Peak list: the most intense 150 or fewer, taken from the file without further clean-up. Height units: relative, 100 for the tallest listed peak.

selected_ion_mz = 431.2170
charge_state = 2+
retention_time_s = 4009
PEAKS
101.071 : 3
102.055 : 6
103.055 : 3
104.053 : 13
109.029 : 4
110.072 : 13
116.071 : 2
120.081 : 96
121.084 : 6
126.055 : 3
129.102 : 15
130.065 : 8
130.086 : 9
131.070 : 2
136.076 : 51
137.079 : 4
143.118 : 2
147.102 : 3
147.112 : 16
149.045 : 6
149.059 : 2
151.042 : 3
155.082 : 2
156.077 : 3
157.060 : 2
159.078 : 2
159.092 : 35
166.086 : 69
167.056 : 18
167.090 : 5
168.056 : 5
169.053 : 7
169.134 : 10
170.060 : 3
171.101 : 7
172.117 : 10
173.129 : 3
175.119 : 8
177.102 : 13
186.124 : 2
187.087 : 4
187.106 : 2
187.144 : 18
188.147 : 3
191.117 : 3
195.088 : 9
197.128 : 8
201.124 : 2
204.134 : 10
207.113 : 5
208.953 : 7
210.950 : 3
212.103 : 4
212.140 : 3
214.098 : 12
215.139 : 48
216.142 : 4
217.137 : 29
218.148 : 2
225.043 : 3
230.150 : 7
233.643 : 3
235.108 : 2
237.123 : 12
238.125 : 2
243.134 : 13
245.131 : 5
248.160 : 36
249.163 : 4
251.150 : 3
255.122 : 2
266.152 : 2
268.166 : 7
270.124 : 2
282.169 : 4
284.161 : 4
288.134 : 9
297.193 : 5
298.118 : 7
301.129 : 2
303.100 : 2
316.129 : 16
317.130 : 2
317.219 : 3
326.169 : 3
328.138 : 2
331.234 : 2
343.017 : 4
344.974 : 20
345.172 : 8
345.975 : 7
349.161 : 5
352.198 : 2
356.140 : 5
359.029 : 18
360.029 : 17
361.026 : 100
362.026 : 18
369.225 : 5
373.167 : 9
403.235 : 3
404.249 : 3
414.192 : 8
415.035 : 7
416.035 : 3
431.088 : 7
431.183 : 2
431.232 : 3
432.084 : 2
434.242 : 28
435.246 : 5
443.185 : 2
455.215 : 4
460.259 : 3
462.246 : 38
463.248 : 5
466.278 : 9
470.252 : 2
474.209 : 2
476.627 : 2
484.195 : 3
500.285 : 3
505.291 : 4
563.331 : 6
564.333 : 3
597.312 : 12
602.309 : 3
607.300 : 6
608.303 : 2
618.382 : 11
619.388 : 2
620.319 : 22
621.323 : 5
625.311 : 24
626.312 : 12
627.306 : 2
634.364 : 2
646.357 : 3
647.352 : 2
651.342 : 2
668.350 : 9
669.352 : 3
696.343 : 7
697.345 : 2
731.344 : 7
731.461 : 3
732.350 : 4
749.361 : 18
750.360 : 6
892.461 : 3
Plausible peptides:
  HGPGLYAF, probability 95%
Chemical formula: C42H56N10O10 | Error: +1.6 ppm | Bond coverage: 5 of 7 | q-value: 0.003 | Source protein: Flagellar radial spoke protein 1 (RSP1, Q27YU0) | Position in protein: 587-594 | Protein's organism: Chlamydomonas reinhardtii | Neutral mass: 860.419 Da | Residues whose order the peaks leave open: H1-G2, P3-G4
Peak labels: 110.072: H immonium; 120.081: F immonium; 121.084: F immonium 13C; 136.076: Y immonium; 137.079: Y immonium 13C; 166.086: y_1; 167.090: y_1 13C; 195.088: b_2; 212.103: int(GPG); 237.123: y_2; 238.125: y_2 13C; 268.166: int(PGL); 349.161: b_4; 462.246: b_5; 463.248: b_5 13C; 597.312: a_6; 607.300: b_6-H2O; 608.303: b_6-H2O 13C; 625.311: b_6; 626.312: b_6 13C; 668.350: a_7; 669.352: a_7 13C; 696.343: b_7; 697.345: b_7 13C

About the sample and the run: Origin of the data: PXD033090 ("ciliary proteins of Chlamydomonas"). The analysed material came from Chlamydomonas reinhardtii. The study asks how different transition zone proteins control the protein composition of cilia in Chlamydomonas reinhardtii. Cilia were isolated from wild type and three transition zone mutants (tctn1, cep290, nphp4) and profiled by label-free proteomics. The sample: strain: 21gr (CC-1690, mt+); genotype: wild type; material: cilia. Enzymatic digestion was performed using trypsin. The peptide ions were fragmented by HCD; the mass spectrometer was Q Exactive HF.